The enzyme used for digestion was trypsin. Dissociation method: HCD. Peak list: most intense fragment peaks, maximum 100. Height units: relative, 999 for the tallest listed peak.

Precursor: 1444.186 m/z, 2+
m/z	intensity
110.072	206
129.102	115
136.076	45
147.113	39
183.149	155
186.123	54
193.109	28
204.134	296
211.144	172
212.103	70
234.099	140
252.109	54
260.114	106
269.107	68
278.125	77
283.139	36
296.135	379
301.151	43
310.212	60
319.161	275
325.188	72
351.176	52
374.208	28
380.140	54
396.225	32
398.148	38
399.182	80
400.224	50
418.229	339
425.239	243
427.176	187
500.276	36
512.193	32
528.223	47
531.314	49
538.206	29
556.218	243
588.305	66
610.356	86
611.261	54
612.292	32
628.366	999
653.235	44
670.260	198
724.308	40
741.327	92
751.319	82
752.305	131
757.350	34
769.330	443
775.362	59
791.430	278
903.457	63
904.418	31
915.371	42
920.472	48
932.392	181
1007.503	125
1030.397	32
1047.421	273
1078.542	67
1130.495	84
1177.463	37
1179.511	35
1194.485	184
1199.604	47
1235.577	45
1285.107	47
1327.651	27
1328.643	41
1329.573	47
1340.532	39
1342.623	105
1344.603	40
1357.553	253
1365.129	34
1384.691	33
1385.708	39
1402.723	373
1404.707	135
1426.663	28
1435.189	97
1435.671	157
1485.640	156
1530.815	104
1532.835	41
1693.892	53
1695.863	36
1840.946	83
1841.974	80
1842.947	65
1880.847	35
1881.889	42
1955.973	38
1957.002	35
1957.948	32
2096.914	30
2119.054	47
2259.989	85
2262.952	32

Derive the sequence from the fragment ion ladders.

For precursor m/z 1444.186 and charge 2+: neutral mass 2886.357 Da.

y series from the C-terminal end, starting value H2O + H+ (19.018):
y1 147.113: +128.095 = K
y2 204.134: +57.021 = G
y3 319.161: +115.027 = D
y4 418.229: +99.068 = V
y5 531.314: +113.085 = L/I
y6 628.366: +97.052 = P
y7 791.430: +163.064 = Y
y8 920.472: +129.042 = E
y9 1007.503: +87.031 = S
y10 1078.542: +71.039 = A
y(n) 1402.723: +324.181 = a gap (residues unknown)
y(n) 1530.815: +128.092 = K
y(n) 1693.892: +163.077 = Y
y(n) 1840.946: +147.054 = F
y(n) 1955.973: +115.027 = D
y(n) 2119.054: +163.081 = Y
Subtract the last y ion from the whole peptide (MH+): 768.31 = a gap (residues unknown)

b fragments, read from the N-terminus, starting with one proton (1.007):
b(n) 296.135: +295.128 = a gap (residues unknown)
b(n) 427.176: +131.041 = M
b(n) 556.218: +129.042 = E
b(n) 670.260: +114.042 = N
b(n) 769.330: +99.070 = V
b(n) 932.392: +163.062 = Y
b(n) 1047.421: +115.029 = D
b(n) 1194.485: +147.064 = F
b(n) 1357.553: +163.068 = Y
b(n) 1485.640: +128.087 = K
b(n) 1880.847: +395.207 = a gap (residues unknown)
b(n) 2259.989: +379.142 = a gap (residues unknown)

Partial sequence: <gap 295.128>MENVYDFYK<gap 324.181>ASEYPLVDGK. L stands for leucine or isoleucine, which have the same mass.

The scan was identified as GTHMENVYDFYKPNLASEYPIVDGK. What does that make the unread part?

GTH accounts for the 295.128 gap (calc. 295.128).
PNL accounts for the 324.181 gap (calc. 324.180).
Total: 2886.353 Da calculated, 2886.357 Da from the precursor.

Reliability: 99%
Peak annotations: 628.366 -> y6+, 769.330 -> b7+, 296.135 -> b3+, 1402.723 -> y13+, 418.229 -> y4+, 204.134 -> y2+, 791.430 -> y7+, 319.161 -> y3+, 1047.421 -> b9+, 1357.553 -> b11+, 425.239 -> internal-PIVD, 556.218 -> b5+, 110.072 -> imm. H, 670.260 -> b6+, 427.176 -> b4+, 1194.485 -> b10+, 932.392 -> b8+, 211.144 -> internal-PI, 1435.671 -> precursor-NH3++, 1485.640 -> b12+, 183.149 -> internal-PI-CO, 752.305 -> b7-NH3+, 1007.503 -> y9+, 129.102 -> y1-H2O+, 1342.623 -> b23++, 1530.815 -> y14+, 1435.189 -> precursor-H2O++, 610.356 -> y6-H2O+, 2259.989 -> b19+, 1130.495 -> b19++, 1840.946 -> y16+, 751.319 -> b7-H2O+, 399.182 -> a4+, 278.125 -> b3-H2O+, 325.188 -> internal-PNL, 212.103 -> internal-PN, 269.107 -> internal-HM, 1078.542 -> y10+, 310.212 -> internal-PIV, 380.140 -> internal-HME-H2O, 186.123 -> y2-H2O+, 1693.892 -> y15+, 400.224 -> y4-H2O+, 531.314 -> y5+, 920.472 -> y8+, 1285.107 -> b22++, 528.223 -> a5+, 2119.054 -> y18+, 136.076 -> imm. Y, 1235.577 -> b21++, 653.235 -> b6-NH3+, 301.151 -> y3-H2O+, 915.371 -> b8-NH3+, 1340.532 -> b11-NH3+, 147.113 -> y1+, 398.148 -> internal-HME, 1955.973 -> y17+, 1177.463 -> b10-NH3+, 1880.847 -> b16+, 1030.397 -> b9-NH3+, 396.225 -> internal-PNLA, 512.193 -> internal-HMEN, 538.206 -> b5-H2O+, 374.208 -> internal-YPI